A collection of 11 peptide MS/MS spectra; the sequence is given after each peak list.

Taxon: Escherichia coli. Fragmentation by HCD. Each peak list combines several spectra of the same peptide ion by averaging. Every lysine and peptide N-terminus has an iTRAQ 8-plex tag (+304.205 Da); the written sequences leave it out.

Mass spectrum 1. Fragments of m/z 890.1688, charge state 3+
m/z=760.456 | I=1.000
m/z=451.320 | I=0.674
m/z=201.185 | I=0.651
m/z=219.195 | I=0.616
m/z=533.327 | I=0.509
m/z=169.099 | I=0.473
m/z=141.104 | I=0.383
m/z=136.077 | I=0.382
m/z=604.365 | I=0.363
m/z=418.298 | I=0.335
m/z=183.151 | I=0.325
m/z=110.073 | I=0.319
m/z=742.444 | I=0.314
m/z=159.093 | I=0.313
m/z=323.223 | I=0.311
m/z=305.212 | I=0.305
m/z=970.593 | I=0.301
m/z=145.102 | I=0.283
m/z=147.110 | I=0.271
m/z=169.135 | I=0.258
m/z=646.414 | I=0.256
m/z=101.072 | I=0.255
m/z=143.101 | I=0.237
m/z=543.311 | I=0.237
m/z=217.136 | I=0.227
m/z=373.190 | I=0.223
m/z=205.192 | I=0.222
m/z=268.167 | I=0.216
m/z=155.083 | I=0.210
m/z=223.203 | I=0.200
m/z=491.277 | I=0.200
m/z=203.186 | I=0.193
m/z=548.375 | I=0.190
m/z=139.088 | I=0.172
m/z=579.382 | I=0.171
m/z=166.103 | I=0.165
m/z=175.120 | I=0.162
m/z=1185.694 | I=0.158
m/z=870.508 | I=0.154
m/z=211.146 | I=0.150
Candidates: {"LDLNPIGTGPFQLQQYQK": 0.99}
Bond coverage: 10 of 17 | Protein: Dipeptide-binding protein (dppA, P23847) | Protein's organism: Escherichia coli
Interpreted peaks: 101.072: Imm-Q, 136.077: Imm-Y, 268.167: int. PIG, 305.212: cleaved tag, 373.190: int. PFQ, 418.298: b1, 451.320: y1, 491.277: y5-NH3++, 533.327: b2, 579.382: y2, 646.414: b3, 742.444: y3, 760.456: b4, 870.508: y4, 970.593: b6, 1185.694: b9

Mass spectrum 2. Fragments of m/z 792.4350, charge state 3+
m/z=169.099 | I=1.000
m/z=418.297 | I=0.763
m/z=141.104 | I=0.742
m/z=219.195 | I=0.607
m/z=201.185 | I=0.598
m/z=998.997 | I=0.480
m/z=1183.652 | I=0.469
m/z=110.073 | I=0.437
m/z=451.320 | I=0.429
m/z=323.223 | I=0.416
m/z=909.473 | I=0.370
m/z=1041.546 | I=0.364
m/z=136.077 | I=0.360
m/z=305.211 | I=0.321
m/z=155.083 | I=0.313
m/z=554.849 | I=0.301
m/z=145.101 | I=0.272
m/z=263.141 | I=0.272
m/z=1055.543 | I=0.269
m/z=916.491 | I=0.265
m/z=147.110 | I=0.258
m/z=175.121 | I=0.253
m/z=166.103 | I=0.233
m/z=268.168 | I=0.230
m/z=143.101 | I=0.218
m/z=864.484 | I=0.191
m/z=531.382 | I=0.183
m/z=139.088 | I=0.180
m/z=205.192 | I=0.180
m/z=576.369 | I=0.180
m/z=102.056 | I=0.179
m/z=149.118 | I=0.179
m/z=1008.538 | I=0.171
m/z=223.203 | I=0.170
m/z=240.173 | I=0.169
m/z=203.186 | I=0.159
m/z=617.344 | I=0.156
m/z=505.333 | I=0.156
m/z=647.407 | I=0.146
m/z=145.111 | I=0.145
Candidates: {"TVAAM(ox)DVLAPGIGEIIGGSQR": 0.90}
Bond coverage: 9 of 20 | Protein: Asparagine--tRNA ligase (asnS, P0A8M0) | Protein's organism: Escherichia coli
Interpreted peaks: 102.056: Imm-E, 175.121: y1, 305.211: cleaved tag, 505.333: b2, 576.369: b3, 617.344: y6, 647.407: b4, 909.473: b6, 916.491: y9, 1008.538: b7, 1183.652: y12

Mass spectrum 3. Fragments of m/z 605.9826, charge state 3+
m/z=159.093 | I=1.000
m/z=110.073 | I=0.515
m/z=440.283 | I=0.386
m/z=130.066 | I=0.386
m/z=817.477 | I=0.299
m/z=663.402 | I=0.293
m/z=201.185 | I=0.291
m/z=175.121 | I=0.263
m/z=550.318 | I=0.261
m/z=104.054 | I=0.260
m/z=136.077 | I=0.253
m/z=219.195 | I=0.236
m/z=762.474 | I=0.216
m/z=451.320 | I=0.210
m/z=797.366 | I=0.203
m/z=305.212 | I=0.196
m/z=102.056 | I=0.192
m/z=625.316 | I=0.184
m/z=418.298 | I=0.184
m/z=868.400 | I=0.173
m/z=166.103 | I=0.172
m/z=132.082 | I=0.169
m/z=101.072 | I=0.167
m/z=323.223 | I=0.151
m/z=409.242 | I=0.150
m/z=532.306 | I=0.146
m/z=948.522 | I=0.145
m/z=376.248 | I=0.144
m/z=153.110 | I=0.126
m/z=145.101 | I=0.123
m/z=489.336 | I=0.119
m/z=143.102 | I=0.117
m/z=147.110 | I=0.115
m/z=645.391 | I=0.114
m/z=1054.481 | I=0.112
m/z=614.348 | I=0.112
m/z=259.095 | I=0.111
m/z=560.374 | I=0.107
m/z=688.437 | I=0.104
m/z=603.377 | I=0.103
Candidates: {"TGSLVWAGDTYWR": 0.99}
Bond coverage: 7 of 12 | Protein: LPS-assembly protein LptD (lptD, P31554) | Protein's organism: Escherichia coli
Interpreted peaks: 136.077: Imm-Y, 159.093: Imm-W, 175.121: y1, 305.212: cleaved tag, 532.306: b3-H2O, 550.318: b3, 625.316: y4, 645.391: b4-H2O, 663.402: b4, 762.474: b5, 797.366: y6, 868.400: y7, 1054.481: y8

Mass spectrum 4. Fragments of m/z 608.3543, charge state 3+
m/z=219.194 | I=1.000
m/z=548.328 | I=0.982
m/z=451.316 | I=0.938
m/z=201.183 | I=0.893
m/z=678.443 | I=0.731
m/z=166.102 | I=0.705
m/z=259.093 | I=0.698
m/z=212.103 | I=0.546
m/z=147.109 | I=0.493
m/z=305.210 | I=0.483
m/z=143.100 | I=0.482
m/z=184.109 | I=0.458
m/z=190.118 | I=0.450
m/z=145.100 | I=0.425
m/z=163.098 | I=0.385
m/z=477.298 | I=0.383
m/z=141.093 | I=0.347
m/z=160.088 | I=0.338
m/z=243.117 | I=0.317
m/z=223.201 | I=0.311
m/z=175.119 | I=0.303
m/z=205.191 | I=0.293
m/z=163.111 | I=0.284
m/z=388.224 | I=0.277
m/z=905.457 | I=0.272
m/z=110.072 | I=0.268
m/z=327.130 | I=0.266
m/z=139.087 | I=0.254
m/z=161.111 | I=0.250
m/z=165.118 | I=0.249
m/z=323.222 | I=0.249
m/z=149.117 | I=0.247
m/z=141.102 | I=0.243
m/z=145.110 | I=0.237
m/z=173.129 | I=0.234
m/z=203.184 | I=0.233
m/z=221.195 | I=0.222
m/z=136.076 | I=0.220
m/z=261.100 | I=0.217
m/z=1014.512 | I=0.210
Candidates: {"TAAPGN(deam)GASIGGLK": 0.90}
Bond coverage: 4 of 13 | Protein: Phosphoglucomutase (pgm, P36938) | Protein's organism: Escherichia coli
Interpreted peaks: 305.210: cleaved tag, 451.316: y1, 477.298: b2, 548.328: b3, 678.443: y4, 1014.512: b9-H2O

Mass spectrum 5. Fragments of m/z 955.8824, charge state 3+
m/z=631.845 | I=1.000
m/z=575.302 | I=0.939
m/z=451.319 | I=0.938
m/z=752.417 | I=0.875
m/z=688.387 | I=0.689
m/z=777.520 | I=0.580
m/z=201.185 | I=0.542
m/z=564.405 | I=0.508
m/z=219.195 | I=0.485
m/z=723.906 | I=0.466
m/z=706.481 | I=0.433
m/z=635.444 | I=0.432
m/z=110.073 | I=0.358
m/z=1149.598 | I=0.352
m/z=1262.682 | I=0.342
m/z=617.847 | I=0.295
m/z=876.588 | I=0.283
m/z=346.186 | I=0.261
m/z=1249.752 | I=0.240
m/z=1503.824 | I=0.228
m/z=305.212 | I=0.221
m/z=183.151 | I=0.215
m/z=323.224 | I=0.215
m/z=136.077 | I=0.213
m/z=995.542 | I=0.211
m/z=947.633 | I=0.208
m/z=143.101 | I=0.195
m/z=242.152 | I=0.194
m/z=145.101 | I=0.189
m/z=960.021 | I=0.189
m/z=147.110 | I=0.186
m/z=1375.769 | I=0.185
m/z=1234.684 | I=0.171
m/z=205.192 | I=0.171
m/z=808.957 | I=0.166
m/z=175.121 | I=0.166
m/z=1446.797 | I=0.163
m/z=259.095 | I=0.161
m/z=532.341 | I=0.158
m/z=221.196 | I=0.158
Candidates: {"RLMEEEGILAGISSGAAVAAALK": 0.99}
Bond coverage: 13 of 22 | Protein: Cysteine synthase A (cysK, P0ABK5) | Protein's organism: Escherichia coli
Interpreted peaks: 242.152: int. LAG, 259.095: int. EE, 305.212: cleaved tag, 451.319: y1, 564.405: y2, 575.302: b7++, 631.845: b8++, 635.444: y3, 688.387: b9++, 706.481: y4, 723.906: b10++, 752.417: b11++, 777.520: y5, 808.957: b12++, 876.588: y6, 947.633: y7, 960.021: b16++, 995.542: b17++, 1149.598: b7, 1234.684: a8, 1249.752: y11, 1262.682: b8, 1375.769: b9, 1446.797: b10, 1503.824: b11

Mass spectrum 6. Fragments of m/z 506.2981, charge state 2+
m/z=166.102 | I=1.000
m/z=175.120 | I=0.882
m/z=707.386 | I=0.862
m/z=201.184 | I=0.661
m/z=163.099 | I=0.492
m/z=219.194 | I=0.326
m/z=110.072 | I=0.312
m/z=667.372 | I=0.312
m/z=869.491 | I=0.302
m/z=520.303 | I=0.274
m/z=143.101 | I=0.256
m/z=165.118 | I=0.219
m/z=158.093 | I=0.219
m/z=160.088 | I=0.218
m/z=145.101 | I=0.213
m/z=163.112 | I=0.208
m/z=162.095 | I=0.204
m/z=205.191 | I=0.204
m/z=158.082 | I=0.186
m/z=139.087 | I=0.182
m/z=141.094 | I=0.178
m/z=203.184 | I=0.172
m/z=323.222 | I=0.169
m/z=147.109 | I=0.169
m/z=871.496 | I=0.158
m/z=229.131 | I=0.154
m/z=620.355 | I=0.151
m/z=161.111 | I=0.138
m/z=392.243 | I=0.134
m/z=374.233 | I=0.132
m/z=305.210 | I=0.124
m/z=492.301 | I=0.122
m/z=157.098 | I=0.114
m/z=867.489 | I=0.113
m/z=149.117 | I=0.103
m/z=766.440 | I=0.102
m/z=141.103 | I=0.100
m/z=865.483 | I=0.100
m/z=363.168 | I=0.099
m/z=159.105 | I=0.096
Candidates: {"SGAFVAR": 0.99}
Bond coverage: 5 of 6
Interpreted peaks: 158.093: y1-NH3, 175.120: y1, 229.131: y2-NH3, 305.210: cleaved tag, 392.243: b1, 492.301: y4, 520.303: b3, 620.355: y6, 667.372: b4, 766.440: b5

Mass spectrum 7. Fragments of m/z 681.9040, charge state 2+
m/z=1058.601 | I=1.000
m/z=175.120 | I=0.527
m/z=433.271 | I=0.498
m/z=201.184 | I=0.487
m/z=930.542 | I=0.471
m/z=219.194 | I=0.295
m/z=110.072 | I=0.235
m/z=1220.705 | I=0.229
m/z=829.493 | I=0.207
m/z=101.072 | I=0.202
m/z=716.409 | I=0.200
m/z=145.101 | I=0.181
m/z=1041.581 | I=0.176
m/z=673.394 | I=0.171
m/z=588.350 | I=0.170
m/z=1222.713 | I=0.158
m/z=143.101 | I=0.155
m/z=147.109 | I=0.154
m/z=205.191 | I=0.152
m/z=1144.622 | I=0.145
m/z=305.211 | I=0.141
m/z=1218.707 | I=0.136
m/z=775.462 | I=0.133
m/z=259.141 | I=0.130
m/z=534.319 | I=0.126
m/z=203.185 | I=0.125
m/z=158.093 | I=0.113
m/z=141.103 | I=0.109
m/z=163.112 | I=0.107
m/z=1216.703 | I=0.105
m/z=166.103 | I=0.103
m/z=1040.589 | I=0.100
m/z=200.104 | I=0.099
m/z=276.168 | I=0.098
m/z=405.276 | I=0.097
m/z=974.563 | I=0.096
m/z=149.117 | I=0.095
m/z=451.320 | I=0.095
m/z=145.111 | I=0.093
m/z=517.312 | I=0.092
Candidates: {"QTLQAQLTR": 0.99}
Bond coverage: 8 of 8 | Protein: Ubiquinone biosynthesis accessory factor UbiK (ubiK, Q46868) | Protein's organism: Escherichia coli
Interpreted peaks: 101.072: Imm-Q, 158.093: y1-NH3, 175.120: y1, 259.141: y2-NH3, 276.168: y2, 305.211: cleaved tag, 405.276: a1, 433.271: b1, 517.312: y4, 534.319: b2, 588.350: y5, 673.394: precursor-NH3++, 716.409: y6, 775.462: b4, 829.493: y7, 930.542: y8, 974.563: b6

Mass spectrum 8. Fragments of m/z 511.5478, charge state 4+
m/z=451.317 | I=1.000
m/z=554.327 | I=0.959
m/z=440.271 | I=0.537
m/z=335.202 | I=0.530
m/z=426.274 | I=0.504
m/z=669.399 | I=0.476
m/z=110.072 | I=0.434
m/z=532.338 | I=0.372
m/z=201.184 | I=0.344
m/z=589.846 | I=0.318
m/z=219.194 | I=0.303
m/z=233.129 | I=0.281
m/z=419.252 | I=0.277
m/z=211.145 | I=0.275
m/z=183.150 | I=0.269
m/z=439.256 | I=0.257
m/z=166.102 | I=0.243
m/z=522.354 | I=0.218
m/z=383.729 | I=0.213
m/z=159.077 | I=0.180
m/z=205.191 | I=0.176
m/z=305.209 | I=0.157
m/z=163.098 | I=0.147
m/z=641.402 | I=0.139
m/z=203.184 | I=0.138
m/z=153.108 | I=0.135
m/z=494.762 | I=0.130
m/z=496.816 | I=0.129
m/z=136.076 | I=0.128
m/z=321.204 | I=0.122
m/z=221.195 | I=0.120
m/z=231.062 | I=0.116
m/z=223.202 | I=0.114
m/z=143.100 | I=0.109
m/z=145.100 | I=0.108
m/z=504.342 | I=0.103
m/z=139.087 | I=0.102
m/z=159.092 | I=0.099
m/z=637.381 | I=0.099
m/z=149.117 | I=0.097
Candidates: {"NIHPLIDALDDAK": 0.99}
Bond coverage: 11 of 12 | Protein: Aconitate hydratase B (acnB, P36683) | Protein's organism: Escherichia coli
Interpreted peaks: 110.072: Imm-H, 183.150: int. PL-CO, 211.145: int. PL, 231.062: int. DD, 305.209: cleaved tag, 335.202: b3++, 383.729: b4++, 419.252: b1, 439.256: int. PLID, 440.271: b5++, 451.317: y1, 496.816: b6++, 504.342: a2, 522.354: y2, 532.338: b2, 554.327: b7++, 589.846: b8++, 637.381: y3, 641.402: a3, 669.399: b3

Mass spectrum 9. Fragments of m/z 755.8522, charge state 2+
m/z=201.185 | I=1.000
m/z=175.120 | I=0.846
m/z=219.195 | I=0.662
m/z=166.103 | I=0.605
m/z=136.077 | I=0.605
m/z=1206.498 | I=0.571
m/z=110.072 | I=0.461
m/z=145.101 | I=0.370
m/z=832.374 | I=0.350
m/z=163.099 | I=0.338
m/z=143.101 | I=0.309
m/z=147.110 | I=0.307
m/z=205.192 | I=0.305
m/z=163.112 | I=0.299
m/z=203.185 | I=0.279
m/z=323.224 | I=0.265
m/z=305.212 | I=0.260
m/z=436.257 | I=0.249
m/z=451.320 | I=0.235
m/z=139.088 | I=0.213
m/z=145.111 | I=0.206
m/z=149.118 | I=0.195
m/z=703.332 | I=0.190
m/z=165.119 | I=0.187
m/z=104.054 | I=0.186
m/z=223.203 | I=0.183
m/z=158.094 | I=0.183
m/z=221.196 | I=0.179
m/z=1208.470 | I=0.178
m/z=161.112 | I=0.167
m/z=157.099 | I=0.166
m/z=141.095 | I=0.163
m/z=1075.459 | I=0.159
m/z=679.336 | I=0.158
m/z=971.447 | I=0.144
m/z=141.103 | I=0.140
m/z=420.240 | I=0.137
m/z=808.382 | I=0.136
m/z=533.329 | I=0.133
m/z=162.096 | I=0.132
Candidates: {"MQDEYYMAR": 0.99}
Bond coverage: 5 of 8 | Protein: Riboflavin biosynthesis protein RibD (ribD, P25539) | Protein's organism: Escherichia coli
Interpreted peaks: 104.054: Imm-M, 136.077: Imm-Y, 158.094: y1-NH3, 175.120: y1, 305.212: cleaved tag, 436.257: b1, 679.336: b3, 703.332: y5, 808.382: b4, 832.374: y6, 971.447: b5, 1075.459: y8

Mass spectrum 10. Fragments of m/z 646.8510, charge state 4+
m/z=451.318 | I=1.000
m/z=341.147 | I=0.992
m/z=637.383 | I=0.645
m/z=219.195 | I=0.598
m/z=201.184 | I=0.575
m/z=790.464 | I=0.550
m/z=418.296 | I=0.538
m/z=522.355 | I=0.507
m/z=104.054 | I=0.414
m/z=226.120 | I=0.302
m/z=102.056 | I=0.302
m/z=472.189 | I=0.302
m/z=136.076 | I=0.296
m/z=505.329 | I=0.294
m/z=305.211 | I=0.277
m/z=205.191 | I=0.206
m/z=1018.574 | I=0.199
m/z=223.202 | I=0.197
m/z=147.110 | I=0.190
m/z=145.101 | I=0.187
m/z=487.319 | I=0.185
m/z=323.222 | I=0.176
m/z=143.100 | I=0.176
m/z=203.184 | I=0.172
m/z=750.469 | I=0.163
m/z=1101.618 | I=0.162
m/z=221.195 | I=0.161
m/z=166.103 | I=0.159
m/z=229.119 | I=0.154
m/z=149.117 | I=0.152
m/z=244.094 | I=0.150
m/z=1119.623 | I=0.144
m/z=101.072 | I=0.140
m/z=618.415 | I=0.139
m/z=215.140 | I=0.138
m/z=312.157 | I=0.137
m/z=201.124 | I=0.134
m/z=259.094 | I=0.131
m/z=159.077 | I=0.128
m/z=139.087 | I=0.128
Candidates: {"LSLGDLDTLMPQDMIN(deam)AK": 0.99}
Bond coverage: 10 of 17 | Protein: DNA-directed RNA polymerase subunit beta (rpoB, P0A8V2) | Protein's organism: Escherichia coli
Interpreted peaks: 101.072: Imm-Q, 104.054: Imm-M, 201.124: int. SL, 215.140: int. TL, 226.120: int. PQ, 229.119: int. DL, 244.094: int. QD, 305.211: cleaved tag, 341.147: int. PQD, 418.296: b1, 451.318: y1, 472.189: int. MPQD, 487.319: b2-H2O, 505.329: b2, 522.355: y2, 618.415: b3, 637.383: y3, 750.469: y4, 790.464: b5, 1018.574: b7, 1101.618: b8-H2O, 1119.623: b8

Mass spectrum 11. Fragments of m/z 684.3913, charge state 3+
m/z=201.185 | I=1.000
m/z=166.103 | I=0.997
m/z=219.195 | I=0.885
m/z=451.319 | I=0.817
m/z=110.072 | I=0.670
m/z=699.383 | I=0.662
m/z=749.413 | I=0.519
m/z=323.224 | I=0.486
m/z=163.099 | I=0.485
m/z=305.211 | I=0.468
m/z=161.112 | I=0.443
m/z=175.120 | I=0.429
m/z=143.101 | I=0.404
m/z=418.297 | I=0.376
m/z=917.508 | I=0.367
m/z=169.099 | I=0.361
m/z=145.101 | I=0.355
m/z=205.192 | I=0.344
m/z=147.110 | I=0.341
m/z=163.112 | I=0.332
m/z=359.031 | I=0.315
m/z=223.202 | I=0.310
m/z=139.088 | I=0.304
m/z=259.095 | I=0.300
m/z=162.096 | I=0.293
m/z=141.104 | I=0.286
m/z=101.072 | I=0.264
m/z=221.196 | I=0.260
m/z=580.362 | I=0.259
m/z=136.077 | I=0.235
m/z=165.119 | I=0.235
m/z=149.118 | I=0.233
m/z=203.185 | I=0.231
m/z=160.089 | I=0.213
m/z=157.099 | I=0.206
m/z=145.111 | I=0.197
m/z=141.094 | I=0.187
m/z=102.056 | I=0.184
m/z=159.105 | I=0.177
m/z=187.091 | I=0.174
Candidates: {"TNASAPALAGEALEK": 0.90}
Bond coverage: 4 of 14 | Protein: DNA gyrase subunit B (gyrB, P0AES6) | Protein's organism: Escherichia coli
Interpreted peaks: 102.056: Imm-E, 305.211: cleaved tag, 451.319: y1, 580.362: y2, 749.413: b5, 917.508: b7